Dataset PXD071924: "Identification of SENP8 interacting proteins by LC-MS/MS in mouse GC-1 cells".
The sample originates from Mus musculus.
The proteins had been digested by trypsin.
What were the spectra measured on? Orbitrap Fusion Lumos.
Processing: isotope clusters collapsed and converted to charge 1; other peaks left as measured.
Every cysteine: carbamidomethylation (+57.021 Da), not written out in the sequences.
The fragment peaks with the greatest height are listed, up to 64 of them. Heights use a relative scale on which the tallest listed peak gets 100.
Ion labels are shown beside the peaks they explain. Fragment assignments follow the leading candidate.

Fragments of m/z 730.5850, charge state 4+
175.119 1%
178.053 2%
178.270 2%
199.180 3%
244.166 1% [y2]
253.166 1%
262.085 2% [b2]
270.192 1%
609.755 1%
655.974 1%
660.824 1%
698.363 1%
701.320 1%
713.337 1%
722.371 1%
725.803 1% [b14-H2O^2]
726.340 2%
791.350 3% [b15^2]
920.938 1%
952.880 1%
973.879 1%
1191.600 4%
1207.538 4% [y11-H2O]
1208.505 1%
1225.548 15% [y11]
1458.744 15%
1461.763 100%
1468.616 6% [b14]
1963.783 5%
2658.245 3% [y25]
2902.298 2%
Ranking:
- TCGSGHLEHTSSVDILPNESHSDQSPK (tentative, 60%)
- something unlisted (tentative, 40%)